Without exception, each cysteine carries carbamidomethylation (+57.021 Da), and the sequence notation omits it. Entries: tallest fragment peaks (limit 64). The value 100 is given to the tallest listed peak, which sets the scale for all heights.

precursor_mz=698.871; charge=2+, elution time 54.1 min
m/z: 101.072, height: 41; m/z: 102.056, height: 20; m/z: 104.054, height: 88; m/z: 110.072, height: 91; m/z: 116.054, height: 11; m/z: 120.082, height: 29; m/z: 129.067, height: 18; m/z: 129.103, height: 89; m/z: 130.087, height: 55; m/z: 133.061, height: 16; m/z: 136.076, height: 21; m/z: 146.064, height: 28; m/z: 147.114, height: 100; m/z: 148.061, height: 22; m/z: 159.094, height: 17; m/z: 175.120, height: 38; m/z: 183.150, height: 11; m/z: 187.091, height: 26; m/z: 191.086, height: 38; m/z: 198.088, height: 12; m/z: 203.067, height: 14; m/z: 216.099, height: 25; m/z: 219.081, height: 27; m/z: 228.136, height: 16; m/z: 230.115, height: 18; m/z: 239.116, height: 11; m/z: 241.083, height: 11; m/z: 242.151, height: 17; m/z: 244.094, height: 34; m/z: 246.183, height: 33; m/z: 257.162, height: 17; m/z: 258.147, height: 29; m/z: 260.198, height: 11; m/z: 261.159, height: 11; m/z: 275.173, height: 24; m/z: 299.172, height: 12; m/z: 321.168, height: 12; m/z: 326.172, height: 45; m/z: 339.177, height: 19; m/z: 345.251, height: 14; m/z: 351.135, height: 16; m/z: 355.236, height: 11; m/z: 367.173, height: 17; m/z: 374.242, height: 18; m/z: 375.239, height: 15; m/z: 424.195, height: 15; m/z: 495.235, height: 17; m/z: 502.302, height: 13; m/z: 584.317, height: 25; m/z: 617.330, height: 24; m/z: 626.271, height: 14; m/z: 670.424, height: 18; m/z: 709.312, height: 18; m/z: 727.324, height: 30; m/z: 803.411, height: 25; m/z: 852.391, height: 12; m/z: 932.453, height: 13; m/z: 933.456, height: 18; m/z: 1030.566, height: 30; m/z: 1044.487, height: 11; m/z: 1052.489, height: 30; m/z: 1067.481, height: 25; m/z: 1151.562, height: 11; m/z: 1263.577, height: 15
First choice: GATHGAMTPIDVVK [99%]
PTMs: none
Chemical formula: C60H101N17O19S
Calculated monoisotopic mass: 1395.7180 Da
Explained intensity: 53%
Bond coverage: 10 of 13
Source protein: Mitochondrial thiamine pyrophosphate carrier 1 (MIR1, Q5AP79)
Organism: Candida albicans
Precursor neutral mass: 1395.727 Da
Order not fixed by the main ion series: G1-A2, P9-D11
Peak assignments:
m/z: 101.072, height: 41, id: a2; m/z: 102.056, height: 20, id: unassigned; m/z: 104.054, height: 88, id: immonium M; m/z: 110.072, height: 91, id: immonium H; m/z: 116.054, height: 11, id: unassigned; m/z: 120.082, height: 29, id: unassigned; m/z: 129.067, height: 18, id: b2; m/z: 129.103, height: 89, id: y1-H2O; m/z: 130.087, height: 55, id: y1-NH3; m/z: 133.061, height: 16, id: unassigned; m/z: 136.076, height: 21, id: unassigned; m/z: 146.064, height: 28, id: unassigned; m/z: 147.114, height: 100, id: y1; m/z: 148.061, height: 22, id: unassigned; m/z: 159.094, height: 17, id: unassigned; m/z: 175.120, height: 38, id: unassigned; m/z: 183.150, height: 11, id: unassigned; m/z: 187.091, height: 26, id: unassigned; m/z: 191.086, height: 38, id: unassigned; m/z: 198.088, height: 12, id: unassigned; m/z: 203.067, height: 14, id: unassigned; m/z: 216.099, height: 25, id: unassigned; m/z: 219.081, height: 27, id: unassigned; m/z: 228.136, height: 16, id: unassigned; m/z: 230.115, height: 18, id: b3; m/z: 239.116, height: 11, id: internal TH; m/z: 241.083, height: 11, id: unassigned; m/z: 242.151, height: 17, id: unassigned; m/z: 244.094, height: 34, id: unassigned; m/z: 246.183, height: 33, id: y2; m/z: 257.162, height: 17, id: unassigned; m/z: 258.147, height: 29, id: unassigned; m/z: 260.198, height: 11, id: unassigned; m/z: 261.159, height: 11, id: unassigned; m/z: 275.173, height: 24, id: unassigned; m/z: 299.172, height: 12, id: unassigned; m/z: 321.168, height: 12, id: unassigned; m/z: 326.172, height: 45, id: internal PID; m/z: 339.177, height: 19, id: a4; m/z: 345.251, height: 14, id: y3; m/z: 351.135, height: 16, id: unassigned; m/z: 355.236, height: 11, id: unassigned; m/z: 367.173, height: 17, id: b4; m/z: 374.242, height: 18, id: unassigned; m/z: 375.239, height: 15, id: unassigned; m/z: 424.195, height: 15, id: b5; m/z: 495.235, height: 17, id: b6; m/z: 502.302, height: 13, id: unassigned; m/z: 584.317, height: 25, id: y11++; m/z: 617.330, height: 24, id: unassigned; m/z: 626.271, height: 14, id: b7; m/z: 670.424, height: 18, id: y6; m/z: 709.312, height: 18, id: b8-H2O; m/z: 727.324, height: 30, id: b8; m/z: 803.411, height: 25, id: unassigned; m/z: 852.391, height: 12, id: unassigned; m/z: 932.453, height: 13, id: unassigned; m/z: 933.456, height: 18, id: unassigned; m/z: 1030.566, height: 30, id: y10; m/z: 1044.487, height: 11, id: unassigned; m/z: 1052.489, height: 30, id: b11; m/z: 1067.481, height: 25, id: unassigned; m/z: 1151.562, height: 11, id: b12; m/z: 1263.577, height: 15, id: unassigned

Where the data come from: Material from Candida albicans was analysed. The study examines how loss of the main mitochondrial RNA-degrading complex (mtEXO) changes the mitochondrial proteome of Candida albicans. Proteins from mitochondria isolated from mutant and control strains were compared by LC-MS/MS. Experimental condition: material: isolated mitochondria; extract: FASP trypsin digest. Digestion of the proteins employed trypsin. The instrument in this experiment was LTQ Orbitrap Elite; ions were fragmented by HCD.